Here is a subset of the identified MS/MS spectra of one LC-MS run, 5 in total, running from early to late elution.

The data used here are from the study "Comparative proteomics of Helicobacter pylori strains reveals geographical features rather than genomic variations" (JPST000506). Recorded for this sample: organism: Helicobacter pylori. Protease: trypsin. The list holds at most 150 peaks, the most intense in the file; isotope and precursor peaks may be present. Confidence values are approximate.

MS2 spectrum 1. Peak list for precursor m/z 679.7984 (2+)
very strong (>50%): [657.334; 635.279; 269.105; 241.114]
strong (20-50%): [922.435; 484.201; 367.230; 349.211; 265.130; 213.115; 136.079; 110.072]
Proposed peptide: MHTNESFYTTK (highly likely)
Modified residues: none; Theoretical neutral mass: 1357.5973 Da; Precursor mass error: -11.0 ppm; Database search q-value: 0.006
Labelled peaks: imm(H) 110.072 | imm(Y) 136.079 | a2 241.114 | b2 269.105 | y3 349.211 | b4 484.201

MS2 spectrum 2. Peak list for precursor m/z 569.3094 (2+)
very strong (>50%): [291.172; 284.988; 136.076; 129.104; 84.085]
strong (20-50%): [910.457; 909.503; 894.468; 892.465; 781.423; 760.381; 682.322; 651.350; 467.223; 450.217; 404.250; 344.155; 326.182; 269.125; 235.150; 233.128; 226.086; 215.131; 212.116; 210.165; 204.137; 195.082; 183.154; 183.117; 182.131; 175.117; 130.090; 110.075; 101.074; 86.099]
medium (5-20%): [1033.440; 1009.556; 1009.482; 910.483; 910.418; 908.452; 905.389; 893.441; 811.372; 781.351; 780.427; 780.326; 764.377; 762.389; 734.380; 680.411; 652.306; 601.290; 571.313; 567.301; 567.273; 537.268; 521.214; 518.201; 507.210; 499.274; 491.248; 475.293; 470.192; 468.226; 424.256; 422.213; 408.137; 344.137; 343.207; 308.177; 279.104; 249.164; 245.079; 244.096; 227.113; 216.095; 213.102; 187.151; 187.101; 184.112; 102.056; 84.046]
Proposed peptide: KVVEDYLSGK (almost certain)
Modified residues: none; Theoretical neutral mass: 1136.6077 Da; Precursor mass error: -3.1 ppm; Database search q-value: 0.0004
Labelled peaks: imm(E-H2O) 84.046 | imm(L/I) 86.099 | imm(E) 102.056 | y1-H2O 129.104 | imm(Y) 136.076 | y2 204.137 | b2-H2O 210.165 | y3 291.172 | y4 404.250 | b5 571.313 | b6 734.380 | y7 811.372 | y8-H2O 892.465 | y8-NH3 893.441 | y8 910.457

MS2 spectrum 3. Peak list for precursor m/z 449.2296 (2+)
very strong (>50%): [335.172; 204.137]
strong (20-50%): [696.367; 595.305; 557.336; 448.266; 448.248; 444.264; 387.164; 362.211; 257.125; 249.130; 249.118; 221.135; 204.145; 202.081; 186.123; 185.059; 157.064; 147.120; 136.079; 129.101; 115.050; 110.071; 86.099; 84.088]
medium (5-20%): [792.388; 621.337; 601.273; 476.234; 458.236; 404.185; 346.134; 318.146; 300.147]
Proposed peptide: SNTFLMGK (highly likely)
Modified residues: none; Theoretical neutral mass: 896.4426 Da; Precursor mass error: +2.3 ppm; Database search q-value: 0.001
Labelled peaks: imm(L/I) 86.099 | y1-H2O 129.101 | b2-NH3 185.059 | y2-H2O 186.123 | b2 202.081 | y2 204.137 | y3-NH3 318.146 | y3 335.172 | y6 696.367

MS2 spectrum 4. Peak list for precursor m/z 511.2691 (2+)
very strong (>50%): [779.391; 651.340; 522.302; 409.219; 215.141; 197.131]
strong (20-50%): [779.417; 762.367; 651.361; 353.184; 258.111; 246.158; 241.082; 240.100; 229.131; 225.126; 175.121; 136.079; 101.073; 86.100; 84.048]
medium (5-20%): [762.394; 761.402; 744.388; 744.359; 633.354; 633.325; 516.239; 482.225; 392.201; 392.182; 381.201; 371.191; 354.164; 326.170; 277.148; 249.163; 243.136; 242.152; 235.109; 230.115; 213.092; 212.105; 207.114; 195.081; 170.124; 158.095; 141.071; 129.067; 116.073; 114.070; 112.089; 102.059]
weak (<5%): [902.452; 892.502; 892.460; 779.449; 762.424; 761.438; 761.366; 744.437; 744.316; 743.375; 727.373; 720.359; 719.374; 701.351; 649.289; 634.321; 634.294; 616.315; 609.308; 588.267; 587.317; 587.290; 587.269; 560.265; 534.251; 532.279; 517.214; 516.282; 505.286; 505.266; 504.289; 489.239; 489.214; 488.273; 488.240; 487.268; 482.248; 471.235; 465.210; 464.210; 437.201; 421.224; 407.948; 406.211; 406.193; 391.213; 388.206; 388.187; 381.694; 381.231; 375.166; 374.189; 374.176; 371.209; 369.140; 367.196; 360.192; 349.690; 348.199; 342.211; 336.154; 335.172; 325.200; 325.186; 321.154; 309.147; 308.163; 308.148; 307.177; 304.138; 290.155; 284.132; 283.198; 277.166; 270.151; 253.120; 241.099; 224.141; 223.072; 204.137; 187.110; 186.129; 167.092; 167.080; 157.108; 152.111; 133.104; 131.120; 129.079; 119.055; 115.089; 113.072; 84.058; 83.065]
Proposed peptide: ELQELYAR (almost certain)
Modified residues: none; Theoretical neutral mass: 1020.5240 Da; Precursor mass error: -0.4 ppm; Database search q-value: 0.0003
Labelled peaks: imm(L/I) 86.100 | imm(R-NH3) 112.089 | imm(Y) 136.079 | y1-H2O 157.108 | y1-NH3 158.095 | y1 175.121 | int. YA-CO 207.114 | a2 215.141 | b2-H2O 225.126 | y2-NH3 229.131 | int. QE-CO 230.115 | int. YA 235.109 | int. QE-H2O 240.100 | int. LQ 242.152 | b2 243.136 | y2 246.158 | int. QE 258.111 | b3-H2O 353.184 | b3-NH3 354.164 | b3 371.191 | y6-H2O++ 381.201 | y6-NH3++ 381.694 | y3-H2O 391.213 | y3-NH3 392.201 | y3 409.219 | b4-H2O 482.225 | y4-NH3 505.286 | y4 522.302 | y5-H2O 633.325 | y5 651.340 | y6-H2O 761.402 | y6-NH3 762.367 | y6 779.417 | y7 892.502

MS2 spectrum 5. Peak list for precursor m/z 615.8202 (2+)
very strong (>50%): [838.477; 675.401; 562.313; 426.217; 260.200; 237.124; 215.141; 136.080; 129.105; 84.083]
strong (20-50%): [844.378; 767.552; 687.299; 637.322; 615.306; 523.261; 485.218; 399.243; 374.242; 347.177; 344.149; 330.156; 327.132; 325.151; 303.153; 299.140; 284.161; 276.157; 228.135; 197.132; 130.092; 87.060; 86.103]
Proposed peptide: AGTYYLTSNIK (almost certain)
Modified residues: none; Theoretical neutral mass: 1229.6292 Da; Precursor mass error: -2.7 ppm; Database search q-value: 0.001
Labelled peaks: y2 260.200 | y3 374.242 | y5 562.313 | y6 675.401 | y7 838.477